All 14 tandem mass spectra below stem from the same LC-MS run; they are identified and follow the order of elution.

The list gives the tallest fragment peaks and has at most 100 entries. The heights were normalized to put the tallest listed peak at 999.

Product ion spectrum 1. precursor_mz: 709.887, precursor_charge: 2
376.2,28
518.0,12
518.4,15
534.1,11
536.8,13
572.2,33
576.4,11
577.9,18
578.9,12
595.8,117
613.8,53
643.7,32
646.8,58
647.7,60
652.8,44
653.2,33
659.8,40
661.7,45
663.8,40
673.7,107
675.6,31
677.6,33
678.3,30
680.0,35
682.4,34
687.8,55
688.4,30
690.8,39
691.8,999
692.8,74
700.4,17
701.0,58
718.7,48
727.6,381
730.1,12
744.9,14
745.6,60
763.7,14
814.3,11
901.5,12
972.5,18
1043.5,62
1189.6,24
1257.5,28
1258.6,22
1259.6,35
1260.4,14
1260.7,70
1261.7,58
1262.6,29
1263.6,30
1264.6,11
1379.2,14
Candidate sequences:
1. (tmtpro)-AAASHTSAAATR, probability 0.90
Cleavages seen: 1 of 11
Protein match: Protein acetyltransferase (KY5_7217, A0A291QLA6)
Organism: Streptomyces formicae
Ion assignments: 376.2 [b1], 701.0 [parent-18^2], 1043.5 [y11]

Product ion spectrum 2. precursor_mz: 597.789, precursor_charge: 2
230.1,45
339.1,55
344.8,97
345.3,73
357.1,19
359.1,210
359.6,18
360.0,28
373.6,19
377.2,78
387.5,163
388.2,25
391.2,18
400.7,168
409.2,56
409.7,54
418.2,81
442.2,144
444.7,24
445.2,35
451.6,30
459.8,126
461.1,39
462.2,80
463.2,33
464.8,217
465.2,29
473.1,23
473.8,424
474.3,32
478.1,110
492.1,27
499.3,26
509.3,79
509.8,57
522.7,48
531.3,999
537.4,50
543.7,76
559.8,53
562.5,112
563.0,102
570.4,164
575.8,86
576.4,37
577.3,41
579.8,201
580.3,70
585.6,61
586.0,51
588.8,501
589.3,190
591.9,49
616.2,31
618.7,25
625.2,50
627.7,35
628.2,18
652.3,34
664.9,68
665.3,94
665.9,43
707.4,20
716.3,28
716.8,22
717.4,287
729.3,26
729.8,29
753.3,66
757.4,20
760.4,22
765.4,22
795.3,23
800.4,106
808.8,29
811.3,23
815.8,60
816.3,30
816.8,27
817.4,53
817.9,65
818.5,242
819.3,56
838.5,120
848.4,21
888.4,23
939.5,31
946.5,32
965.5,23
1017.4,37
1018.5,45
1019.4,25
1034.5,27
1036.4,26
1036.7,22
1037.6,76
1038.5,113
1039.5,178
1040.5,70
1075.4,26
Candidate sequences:
1. (tmtpro)-HGAFTQDD, probability 0.99
Cleavages seen: 7 of 7
Protein match: Enoyl-CoA hydratase (KY5_1887c, A0A291Q5Y6)
Organism: Streptomyces formicae
Ion assignments: 359.1 [y3-18 or b4^2], 377.2 [y3], 442.2 [b1], 473.8 [b6^2], 478.1 [y4], 499.3 [b2], 531.3 [b7^2], 570.4 [b3], 588.8 [parent-18^2], 625.2 [y5], 717.4 [b4], 753.3 [y7], 800.4 [b5-18], 818.5 [b5], 819.3 [b5 iso1], 946.5 [b6]

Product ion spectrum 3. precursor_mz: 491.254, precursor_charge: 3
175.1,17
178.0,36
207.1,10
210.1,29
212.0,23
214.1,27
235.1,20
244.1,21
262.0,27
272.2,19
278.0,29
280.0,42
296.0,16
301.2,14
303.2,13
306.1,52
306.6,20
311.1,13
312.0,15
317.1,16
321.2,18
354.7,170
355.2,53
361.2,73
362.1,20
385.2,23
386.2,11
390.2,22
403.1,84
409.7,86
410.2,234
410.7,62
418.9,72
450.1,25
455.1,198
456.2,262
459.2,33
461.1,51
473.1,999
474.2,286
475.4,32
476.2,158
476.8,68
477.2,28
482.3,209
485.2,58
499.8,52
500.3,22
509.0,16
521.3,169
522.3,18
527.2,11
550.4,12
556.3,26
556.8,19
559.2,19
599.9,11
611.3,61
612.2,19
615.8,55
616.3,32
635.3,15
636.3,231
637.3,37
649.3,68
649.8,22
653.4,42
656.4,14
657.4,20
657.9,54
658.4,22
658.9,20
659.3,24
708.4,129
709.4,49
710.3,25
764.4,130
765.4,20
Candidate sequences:
1. (tmtpro)-TDDQPHLGER, probability 0.99
Cleavages seen: 7 of 9
Protein match: Putative membrane protein (KY5_2958, A0A291Q8Y0)
Organism: Streptomyces formicae
Ion assignments: 306.1 [y5^2], 354.7 [y6^2], 361.2 [y3], 362.1 [y3 iso1], 410.2 [y7-17^2 or y7-18^2], 418.9 [y7^2], 456.2 [y4-18], 476.2 [y8^2], 499.8 [b6^2], 521.3 [b2], 522.3 [b2 iso1], 556.3 [b7^2], 611.3 [y5], 612.2 [y5 iso1], 636.3 [b3], 637.3 [b3 iso1], 649.3 [b9^2], 708.4 [y6], 709.4 [y6 iso1], 764.4 [b4], 765.4 [b4 iso1]

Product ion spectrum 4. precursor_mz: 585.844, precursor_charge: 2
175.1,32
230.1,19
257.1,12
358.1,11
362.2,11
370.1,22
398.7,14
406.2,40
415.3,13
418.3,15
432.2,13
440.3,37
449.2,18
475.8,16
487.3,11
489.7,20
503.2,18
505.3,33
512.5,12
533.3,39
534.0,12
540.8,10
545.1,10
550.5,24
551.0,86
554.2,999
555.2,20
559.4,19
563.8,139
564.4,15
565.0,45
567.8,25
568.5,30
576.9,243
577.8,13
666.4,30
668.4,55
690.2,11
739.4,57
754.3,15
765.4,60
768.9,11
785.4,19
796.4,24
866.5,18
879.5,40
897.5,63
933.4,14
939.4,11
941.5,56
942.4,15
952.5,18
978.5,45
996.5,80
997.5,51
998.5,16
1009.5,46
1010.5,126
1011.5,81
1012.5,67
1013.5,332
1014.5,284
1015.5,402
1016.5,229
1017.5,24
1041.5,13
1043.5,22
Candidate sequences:
1. (tmtpro)-TVYAGTVR, probability 0.90
Cleavages seen: 7 of 7
Protein match: Peptidase S1 domain-containing protein (KY5_3010c, A0A291Q8Y9)
Organism: Streptomyces formicae
Ion assignments: 175.1 [y1], 406.2 [b1], 505.3 [b2], 576.9 [parent-18^2], 666.4 [y6], 668.4 [b3], 739.4 [b4], 765.4 [y7], 796.4 [b5], 879.5 [b6-18], 897.5 [b6], 978.5 [b7-18], 996.5 [b7], 997.5 [b7 iso1]

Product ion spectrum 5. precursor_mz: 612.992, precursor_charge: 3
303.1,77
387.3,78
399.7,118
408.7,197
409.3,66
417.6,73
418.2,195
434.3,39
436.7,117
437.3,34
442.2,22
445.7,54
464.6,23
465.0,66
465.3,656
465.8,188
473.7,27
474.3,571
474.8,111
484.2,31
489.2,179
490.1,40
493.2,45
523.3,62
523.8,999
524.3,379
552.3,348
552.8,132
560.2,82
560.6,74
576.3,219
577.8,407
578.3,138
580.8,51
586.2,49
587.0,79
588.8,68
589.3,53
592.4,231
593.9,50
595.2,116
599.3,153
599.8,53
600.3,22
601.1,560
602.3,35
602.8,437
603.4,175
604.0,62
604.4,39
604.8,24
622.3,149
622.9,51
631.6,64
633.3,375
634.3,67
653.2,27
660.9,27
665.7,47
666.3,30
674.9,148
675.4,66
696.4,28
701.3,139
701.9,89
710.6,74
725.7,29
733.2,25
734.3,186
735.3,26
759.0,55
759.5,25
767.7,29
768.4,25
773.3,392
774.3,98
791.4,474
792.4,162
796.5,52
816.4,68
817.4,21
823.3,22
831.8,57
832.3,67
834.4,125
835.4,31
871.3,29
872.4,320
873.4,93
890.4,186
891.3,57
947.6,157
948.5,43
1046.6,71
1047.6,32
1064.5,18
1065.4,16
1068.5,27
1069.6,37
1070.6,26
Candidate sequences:
1. (tmtpro)-EPTTTLVGTGSADGAR, probability 0.99
Cleavages seen: 11 of 15
Protein match: Uncharacterized protein (KY5_0160c, A0A291Q100)
Organism: Streptomyces formicae
Ion assignments: 303.1 [y3], 418.2 [y4], 434.3 [b1], 436.7 [y10-18^2], 489.2 [y5], 490.1 [y5 iso1], 523.8 [b7^2], 552.3 [b8^2], 576.3 [y6], 602.8 [b9^2], 603.4 [y13^2], 622.3 [b10-18^2], 633.3 [y7], 634.3 [y7 iso1], 674.9 [b11^2], 701.3 [b12-18^2], 734.3 [y8], 735.3 [y8 iso1], 791.4 [y9], 792.4 [y9 iso1], 816.4 [b5-18], 817.4 [b5-18 iso1], 834.4 [b5], 835.4 [b5 iso1], 890.4 [y10], 891.3 [y10 iso1], 947.6 [b6], 948.5 [b6 iso1], 1046.6 [b7], 1047.6 [b7 iso1]

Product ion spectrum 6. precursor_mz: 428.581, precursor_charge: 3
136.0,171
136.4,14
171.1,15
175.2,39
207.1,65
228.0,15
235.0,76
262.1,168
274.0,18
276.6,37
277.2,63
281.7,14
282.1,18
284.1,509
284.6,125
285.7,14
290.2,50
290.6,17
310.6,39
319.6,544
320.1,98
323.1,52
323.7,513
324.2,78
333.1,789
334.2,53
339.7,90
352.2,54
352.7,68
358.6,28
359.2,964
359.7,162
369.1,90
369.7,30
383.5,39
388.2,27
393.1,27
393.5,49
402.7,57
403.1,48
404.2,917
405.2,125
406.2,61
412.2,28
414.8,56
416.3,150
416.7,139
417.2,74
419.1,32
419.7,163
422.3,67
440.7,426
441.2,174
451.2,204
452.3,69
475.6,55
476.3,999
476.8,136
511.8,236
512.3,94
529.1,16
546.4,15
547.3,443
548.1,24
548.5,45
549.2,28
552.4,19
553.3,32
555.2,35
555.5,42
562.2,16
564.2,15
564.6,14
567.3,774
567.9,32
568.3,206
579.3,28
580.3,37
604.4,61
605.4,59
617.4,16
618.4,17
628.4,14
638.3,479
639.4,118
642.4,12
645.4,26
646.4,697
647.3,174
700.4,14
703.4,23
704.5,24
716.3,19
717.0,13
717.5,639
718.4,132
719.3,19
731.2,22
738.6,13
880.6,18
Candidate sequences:
1. (tmtpro)-EIVAYAASR, probability 0.99
Cleavages seen: 7 of 8
Protein match: beta-N-acetylhexosaminidase (KY5_2925c, A0A291Q8Z3)
Organism: Streptomyces formicae
Ion assignments: 136.0 [immonium Y], 175.2 [y1], 262.1 [y2], 284.1 [y5^2], 319.6 [y6^2], 333.1 [y3], 359.2 [b4^2], 369.1 [y7^2], 404.2 [y4], 405.2 [y4 iso1], 440.7 [b5^2], 476.3 [b6^2], 511.8 [b7^2], 547.3 [b2], 567.3 [y5], 638.3 [y6], 639.4 [y6 iso1], 646.4 [b3], 647.3 [b3 iso1], 717.5 [b4], 718.4 [b4 iso1]

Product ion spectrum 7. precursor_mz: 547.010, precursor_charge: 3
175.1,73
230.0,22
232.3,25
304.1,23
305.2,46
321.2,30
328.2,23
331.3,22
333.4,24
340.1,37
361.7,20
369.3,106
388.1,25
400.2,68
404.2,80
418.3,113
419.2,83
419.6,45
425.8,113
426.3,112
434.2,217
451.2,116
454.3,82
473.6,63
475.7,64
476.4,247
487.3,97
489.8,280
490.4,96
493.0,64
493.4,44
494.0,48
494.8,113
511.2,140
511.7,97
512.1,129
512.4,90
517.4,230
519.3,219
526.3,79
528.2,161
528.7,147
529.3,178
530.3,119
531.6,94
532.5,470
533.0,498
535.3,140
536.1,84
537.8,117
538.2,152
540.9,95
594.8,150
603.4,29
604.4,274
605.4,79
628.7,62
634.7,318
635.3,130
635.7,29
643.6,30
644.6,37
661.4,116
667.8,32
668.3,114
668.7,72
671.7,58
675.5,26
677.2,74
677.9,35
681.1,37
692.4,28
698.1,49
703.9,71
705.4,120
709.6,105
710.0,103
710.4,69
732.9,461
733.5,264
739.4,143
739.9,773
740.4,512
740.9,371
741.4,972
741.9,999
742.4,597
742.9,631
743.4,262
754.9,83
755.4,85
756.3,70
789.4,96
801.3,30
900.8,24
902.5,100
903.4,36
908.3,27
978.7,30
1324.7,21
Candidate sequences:
1. (tmtpro)-K(tmtpro)IGAPLFER, probability 0.90
Cleavages seen: 8 of 8
Protein match: LysR-family transcriptional regulatory protein (KY5_4178, A0A291QCF8)
Organism: Streptomyces formicae
Ion assignments: 175.1 [y1], 304.1 [y2], 331.3 [y5^2], 369.3 [b1^2], 425.8 [b2^2], 434.2 [y3-17], 451.2 [y3], 454.3 [b3^2], 489.8 [b4^2], 529.3 [b5-18^2], 538.2 [b5^2], 594.8 [b6^2], 661.4 [y5], 668.3 [b7^2], 709.6 [a1], 732.9 [b8^2], 789.4 [y7], 902.5 [y8], 903.4 [y8 iso1], 978.7 [b4]

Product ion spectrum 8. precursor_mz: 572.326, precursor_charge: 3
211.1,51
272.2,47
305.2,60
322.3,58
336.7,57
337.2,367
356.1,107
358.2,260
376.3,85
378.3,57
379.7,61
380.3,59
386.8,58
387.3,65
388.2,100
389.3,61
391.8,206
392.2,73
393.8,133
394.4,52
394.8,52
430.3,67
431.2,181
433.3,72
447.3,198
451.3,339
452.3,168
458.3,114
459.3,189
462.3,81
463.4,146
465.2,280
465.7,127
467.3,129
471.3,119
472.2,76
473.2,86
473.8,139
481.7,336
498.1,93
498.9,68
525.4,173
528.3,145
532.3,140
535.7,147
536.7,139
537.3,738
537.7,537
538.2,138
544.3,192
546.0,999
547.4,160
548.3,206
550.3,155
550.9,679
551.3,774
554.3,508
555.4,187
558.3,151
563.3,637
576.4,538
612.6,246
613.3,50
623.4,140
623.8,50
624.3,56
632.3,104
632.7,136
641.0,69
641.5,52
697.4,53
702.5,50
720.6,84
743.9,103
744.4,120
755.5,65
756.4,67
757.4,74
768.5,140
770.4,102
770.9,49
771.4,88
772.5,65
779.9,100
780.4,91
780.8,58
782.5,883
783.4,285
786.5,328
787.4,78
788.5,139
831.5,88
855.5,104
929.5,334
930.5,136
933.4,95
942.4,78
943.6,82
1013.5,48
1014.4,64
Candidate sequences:
1. (tmtpro)-AAEPIM(ox)PLHIFR, probability 0.99
Cleavages seen: 8 of 11
Protein match: Putative exporter (KY5_4497, A0A291QDI9)
Organism: Streptomyces formicae
Ion assignments: 322.3 [y2], 376.3 [b1], 391.8 [y6^2], 447.3 [b2], 465.2 [y7^2], 467.3 [b6^2], 548.3 [a3], 554.3 [y4-18], 563.3 [b8-18^2], 576.4 [b3], 641.0 [b9^2], 697.4 [b10^2], 768.5 [b5-18], 770.9 [b11^2], 782.5 [y6], 783.4 [y6 iso1], 786.5 [b5], 787.4 [b5 iso1], 929.5 [y7], 930.5 [y7 iso1], 933.4 [b6]

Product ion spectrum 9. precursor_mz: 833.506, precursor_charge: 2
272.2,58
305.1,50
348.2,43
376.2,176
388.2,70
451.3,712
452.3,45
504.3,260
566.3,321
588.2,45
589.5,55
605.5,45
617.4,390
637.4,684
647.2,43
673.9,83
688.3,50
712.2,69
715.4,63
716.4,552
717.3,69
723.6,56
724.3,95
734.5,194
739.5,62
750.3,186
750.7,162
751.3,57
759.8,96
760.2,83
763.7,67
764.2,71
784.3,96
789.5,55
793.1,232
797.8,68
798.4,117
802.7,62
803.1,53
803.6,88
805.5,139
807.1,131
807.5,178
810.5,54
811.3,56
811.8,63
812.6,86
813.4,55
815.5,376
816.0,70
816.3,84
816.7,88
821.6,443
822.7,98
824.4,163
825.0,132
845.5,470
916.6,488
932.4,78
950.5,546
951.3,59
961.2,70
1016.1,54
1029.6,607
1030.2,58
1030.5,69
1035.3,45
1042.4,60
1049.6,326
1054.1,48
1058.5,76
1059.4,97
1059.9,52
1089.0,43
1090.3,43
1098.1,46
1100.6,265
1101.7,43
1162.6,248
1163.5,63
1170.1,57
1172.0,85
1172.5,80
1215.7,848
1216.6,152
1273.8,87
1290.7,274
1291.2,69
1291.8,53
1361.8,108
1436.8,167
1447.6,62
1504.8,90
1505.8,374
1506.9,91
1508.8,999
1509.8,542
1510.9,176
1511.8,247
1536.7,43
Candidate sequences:
1. (tmtpro)-AQLVEAIADK(tmtpro), probability 0.99
Cleavages seen: 9 of 9
Ion assignments: 348.2 [a1], 376.2 [b1], 451.3 [y1], 452.3 [y1 iso1], 504.3 [b2], 566.3 [y2], 589.5 [a3], 617.4 [b3], 637.4 [y3], 716.4 [b4], 717.3 [b4 iso1], 821.6 [y5], 822.7 [y5 iso1], 824.4 [parent-18^2], 845.5 [b5], 916.6 [b6], 950.5 [y6], 1029.6 [b7], 1049.6 [y7], 1100.6 [b8], 1101.7 [b8 iso1], 1162.6 [y8], 1163.5 [y8 iso1], 1215.7 [b9], 1216.6 [b9 iso1], 1273.8 [y9-17], 1290.7 [y9]

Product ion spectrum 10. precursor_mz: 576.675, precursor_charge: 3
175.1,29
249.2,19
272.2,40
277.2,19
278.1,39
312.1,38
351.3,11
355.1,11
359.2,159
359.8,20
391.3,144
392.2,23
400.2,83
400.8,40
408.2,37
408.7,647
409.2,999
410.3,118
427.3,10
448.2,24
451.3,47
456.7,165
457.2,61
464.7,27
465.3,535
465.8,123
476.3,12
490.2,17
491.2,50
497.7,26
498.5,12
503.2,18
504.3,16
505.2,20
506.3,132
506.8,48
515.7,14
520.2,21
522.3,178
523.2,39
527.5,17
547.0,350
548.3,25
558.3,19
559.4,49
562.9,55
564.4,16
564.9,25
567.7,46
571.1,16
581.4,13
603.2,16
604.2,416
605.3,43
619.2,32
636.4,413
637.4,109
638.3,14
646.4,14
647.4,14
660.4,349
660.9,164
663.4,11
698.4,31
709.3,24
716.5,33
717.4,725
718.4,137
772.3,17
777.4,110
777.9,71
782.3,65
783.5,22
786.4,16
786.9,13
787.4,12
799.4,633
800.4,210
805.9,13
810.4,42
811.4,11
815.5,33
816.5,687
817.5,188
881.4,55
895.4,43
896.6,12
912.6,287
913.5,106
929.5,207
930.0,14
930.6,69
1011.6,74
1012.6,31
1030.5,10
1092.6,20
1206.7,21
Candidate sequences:
1. (tmtpro)-DALLVLYNIPHR, probability 0.99
Cleavages seen: 10 of 11
Ion assignments: 175.1 [y1], 312.1 [y2], 359.2 [b4^2], 391.3 [y3-18], 400.2 [y6^2], 408.7 [b5^2], 409.2 [y3], 410.3 [y3 iso1], 456.7 [y7^2], 465.3 [b6^2], 491.2 [b2], 506.3 [y8^2], 522.3 [y4], 523.2 [y4 iso1], 547.0 [b7^2], 562.9 [y9^2], 604.2 [b8^2 or b3], 636.4 [y5], 637.4 [y5 iso1], 660.4 [b9^2], 717.4 [b4], 718.4 [b4 iso1], 777.4 [b11^2], 782.3 [y6-17], 783.5 [y6-17 iso1], 799.4 [y6], 800.4 [y6 iso1], 816.5 [b5], 817.5 [b5 iso1], 895.4 [y7-17], 896.6 [y7-17 iso1], 912.6 [y7], 913.5 [y7 iso1], 929.5 [b6], 1011.6 [y8], 1012.6 [y8 iso1], 1092.6 [b7], 1206.7 [b8]

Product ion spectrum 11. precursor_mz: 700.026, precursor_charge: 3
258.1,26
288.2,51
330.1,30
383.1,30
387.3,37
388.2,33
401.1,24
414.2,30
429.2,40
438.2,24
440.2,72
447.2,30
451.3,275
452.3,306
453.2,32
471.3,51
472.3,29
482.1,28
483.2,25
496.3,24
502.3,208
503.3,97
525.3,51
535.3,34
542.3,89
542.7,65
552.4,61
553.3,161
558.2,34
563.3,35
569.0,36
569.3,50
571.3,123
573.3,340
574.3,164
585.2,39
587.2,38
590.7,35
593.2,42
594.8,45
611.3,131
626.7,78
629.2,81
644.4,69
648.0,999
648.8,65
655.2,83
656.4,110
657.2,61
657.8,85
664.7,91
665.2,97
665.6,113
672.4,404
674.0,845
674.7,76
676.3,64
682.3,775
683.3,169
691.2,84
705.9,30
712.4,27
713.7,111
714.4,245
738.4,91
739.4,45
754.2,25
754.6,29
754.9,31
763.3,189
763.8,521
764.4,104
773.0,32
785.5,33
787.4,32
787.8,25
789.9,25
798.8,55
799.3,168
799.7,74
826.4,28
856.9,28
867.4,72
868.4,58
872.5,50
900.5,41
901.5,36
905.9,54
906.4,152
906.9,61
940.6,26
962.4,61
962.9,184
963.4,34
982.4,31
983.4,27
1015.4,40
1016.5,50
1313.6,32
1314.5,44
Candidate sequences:
1. (tmtpro)-FSAGAEDTDDLVADVLR, probability 0.90
Cleavages seen: 13 of 16
Protein match: Cystathionine gamma-lyase (KY5_4018, A0A291QC05)
Organism: Streptomyces formicae
Ion assignments: 288.2 [y2], 387.3 [y3], 452.3 [b1], 453.2 [b1 iso1], 502.3 [y4], 542.3 [b8^2], 573.3 [y5], 574.3 [y5 iso1], 672.4 [y6], 713.7 [b11^2], 738.4 [b5], 739.4 [b5 iso1], 763.8 [b12^2], 785.5 [y7], 799.3 [b13^2], 867.4 [b6], 900.5 [y8], 906.4 [b15^2], 962.9 [b16^2], 982.4 [b7], 1015.4 [y9], 1313.6 [b10]

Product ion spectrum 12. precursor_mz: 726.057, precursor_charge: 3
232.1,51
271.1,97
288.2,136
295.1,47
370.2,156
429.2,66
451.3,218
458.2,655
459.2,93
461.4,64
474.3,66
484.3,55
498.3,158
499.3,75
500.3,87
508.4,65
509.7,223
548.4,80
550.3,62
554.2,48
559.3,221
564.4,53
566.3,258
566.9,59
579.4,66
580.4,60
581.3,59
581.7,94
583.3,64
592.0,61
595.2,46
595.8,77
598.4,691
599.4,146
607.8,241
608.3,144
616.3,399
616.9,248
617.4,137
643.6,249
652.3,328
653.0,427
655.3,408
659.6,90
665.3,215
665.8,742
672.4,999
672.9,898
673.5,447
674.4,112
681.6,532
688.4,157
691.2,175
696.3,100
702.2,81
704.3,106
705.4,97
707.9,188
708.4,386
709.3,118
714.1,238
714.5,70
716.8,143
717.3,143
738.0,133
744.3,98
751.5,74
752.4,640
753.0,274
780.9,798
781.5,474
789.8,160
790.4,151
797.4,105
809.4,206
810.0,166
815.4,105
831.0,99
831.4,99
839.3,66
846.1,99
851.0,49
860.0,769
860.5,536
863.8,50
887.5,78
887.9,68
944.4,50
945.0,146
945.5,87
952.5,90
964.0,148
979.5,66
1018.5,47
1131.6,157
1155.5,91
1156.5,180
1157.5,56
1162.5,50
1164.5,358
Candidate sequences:
1. (tmtpro)-GVPFLEALTEAAGGTPEGR, probability 0.99
Cleavages seen: 11 of 18
Protein match: Citrate lyase beta chain (KY5_2438c, A0A291Q7F7)
Organism: Streptomyces formicae
Ion assignments: 232.1 [y2], 458.2 [y4], 459.2 [y4 iso1], 461.4 [b2], 559.3 [y5], 616.3 [y6], 616.9 [b9^2], 672.4 [b10-18^2], 681.6 [b10^2], 707.9 [b11-18^2], 716.8 [b11^2], 744.3 [y8], 752.4 [b12^2], 780.9 [b13^2], 809.4 [b14^2], 815.4 [y9], 851.0 [b15-18^2], 860.0 [b15^2], 944.4 [y10], 964.0 [b17-18^2], 1018.5 [b7], 1131.6 [b8]

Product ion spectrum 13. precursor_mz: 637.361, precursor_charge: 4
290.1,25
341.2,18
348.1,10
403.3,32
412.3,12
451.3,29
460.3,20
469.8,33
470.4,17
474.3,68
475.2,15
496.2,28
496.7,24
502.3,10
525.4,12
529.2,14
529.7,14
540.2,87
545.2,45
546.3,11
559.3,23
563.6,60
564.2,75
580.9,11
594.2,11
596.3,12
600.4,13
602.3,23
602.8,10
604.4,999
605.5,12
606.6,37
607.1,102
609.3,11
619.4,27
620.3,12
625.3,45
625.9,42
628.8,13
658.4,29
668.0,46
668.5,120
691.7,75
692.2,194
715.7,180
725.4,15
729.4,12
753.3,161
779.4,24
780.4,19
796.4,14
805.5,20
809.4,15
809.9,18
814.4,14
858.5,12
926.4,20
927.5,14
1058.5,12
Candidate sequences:
1. (tmtpro)-GGVHALVPDVPSALAEAIAALRD, probability 0.90
Cleavages seen: 8 of 22
Protein match: Formiminoglutamic iminohydrolase (KY5_3256c, A0A291QA06)
Organism: Streptomyces formicae
Ion assignments: 290.1 [y2], 403.3 [y3], 469.8 [b7^2], 474.3 [y4], 475.2 [y4 iso1], 545.2 [y5], 546.3 [y5 iso1], 625.3 [b10^2], 658.4 [y6], 753.3 [b13^2]

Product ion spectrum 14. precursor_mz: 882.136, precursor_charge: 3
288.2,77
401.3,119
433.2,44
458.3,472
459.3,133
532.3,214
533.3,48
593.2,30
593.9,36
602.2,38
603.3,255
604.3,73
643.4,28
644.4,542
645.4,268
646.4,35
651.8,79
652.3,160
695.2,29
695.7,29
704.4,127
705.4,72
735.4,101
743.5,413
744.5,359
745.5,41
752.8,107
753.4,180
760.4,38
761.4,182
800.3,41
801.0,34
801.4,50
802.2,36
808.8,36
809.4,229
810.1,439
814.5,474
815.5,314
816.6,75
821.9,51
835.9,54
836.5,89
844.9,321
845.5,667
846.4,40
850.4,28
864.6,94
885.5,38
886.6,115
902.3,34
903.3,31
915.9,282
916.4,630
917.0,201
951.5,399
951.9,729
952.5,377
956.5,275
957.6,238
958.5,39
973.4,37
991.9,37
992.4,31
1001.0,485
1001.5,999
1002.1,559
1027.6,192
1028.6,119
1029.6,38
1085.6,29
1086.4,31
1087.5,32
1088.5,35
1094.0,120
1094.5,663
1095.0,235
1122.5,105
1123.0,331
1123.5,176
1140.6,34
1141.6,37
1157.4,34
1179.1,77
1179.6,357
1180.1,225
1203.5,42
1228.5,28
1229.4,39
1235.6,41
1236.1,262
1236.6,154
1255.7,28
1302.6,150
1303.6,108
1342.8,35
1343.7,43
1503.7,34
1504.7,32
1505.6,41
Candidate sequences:
1. (tmtpro)-GAVATGPDDDVSDLAAAAVWGLIR, probability 0.99
Cleavages seen: 21 of 23
Protein match: Malonyl CoA-acyl carrier protein transacylase (KY5_7338, A0A291QLG2)
Organism: Streptomyces formicae
Ion assignments: 288.2 [y2], 401.3 [y3], 433.2 [b2], 458.3 [y4], 459.3 [y4 iso1], 532.3 [b3], 533.3 [b3 iso1], 603.3 [b4], 604.3 [b4 iso1], 644.4 [y5], 645.4 [y5 iso1], 704.4 [b5], 705.4 [b5 iso1], 743.5 [y6], 752.8 [b13^2], 761.4 [b6], 809.4 [b14^2], 814.5 [y7], 815.5 [y7 iso1], 836.5 [y16^2], 844.9 [b15^2], 885.5 [y8], 916.4 [b17^2], 951.9 [b18^2], 956.5 [y9], 1001.5 [b19^2], 1027.6 [y10], 1028.6 [y10 iso1], 1088.5 [b9], 1094.5 [b20^2], 1123.0 [b21^2], 1179.6 [b22^2], 1203.5 [b10], 1235.6 [b23^2], 1255.7 [y12], 1302.6 [b11], 1303.6 [b11 iso1], 1342.8 [y13]

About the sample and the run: Organism of origin: Streptomyces formicae. Sample details: material: whole-cell biomass; medium: SFM agar; time: 5 days growth. Proteins were subjected to digestion with trypsin. Instrument: Orbitrap Eclipse, CID. Fragments were measured at unit resolution, so match them within 0.5 m/z.